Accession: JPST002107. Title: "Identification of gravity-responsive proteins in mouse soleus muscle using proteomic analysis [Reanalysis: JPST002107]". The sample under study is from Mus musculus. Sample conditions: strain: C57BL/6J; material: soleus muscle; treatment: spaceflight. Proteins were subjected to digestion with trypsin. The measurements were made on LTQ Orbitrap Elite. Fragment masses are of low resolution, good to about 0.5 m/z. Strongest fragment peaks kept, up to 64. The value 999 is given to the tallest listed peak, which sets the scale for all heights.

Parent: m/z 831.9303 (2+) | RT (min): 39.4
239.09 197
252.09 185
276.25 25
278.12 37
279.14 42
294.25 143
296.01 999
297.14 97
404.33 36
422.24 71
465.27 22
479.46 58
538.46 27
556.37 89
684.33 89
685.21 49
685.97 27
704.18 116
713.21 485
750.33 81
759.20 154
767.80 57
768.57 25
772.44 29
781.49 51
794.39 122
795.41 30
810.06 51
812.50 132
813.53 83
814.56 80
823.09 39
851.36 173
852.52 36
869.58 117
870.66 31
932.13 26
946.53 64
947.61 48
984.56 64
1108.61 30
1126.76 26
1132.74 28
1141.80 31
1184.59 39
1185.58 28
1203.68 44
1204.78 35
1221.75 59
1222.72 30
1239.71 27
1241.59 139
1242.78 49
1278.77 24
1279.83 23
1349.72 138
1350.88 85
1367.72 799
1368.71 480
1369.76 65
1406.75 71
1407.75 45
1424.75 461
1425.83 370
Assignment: THPETLD(+57.02)KFDKFK (prob. 50%) / THPETLDK(+57.02)FDKFK (prob. 20%)
Neutral mass: 1661.846 Da
Assigned peaks (best match):
* 239.09 = b2
* 276.25 = y2-H2O
* 294.25 = y2
* 404.33 = y3-H2O
* 422.24 = y3
* 465.27 = b4
* 684.33 = y5
* 685.21 = y5 13C
* 713.21 = y11^2
* 759.20 = b12^2
* 781.49 = y12^2
* 794.39 = y6-H2O
* 812.50 = y6
* 813.53 = y6 13C
* 823.09 = precursor-H2O^2
* 851.36 = b7
* 852.52 = b7 13C
* 984.56 = y7
* 1108.61 = b9-H2O
* 1241.59 = b10
* 1242.78 = b10 13C
* 1406.75 = y11-H2O
* 1424.75 = y11
* 1425.83 = y11 13C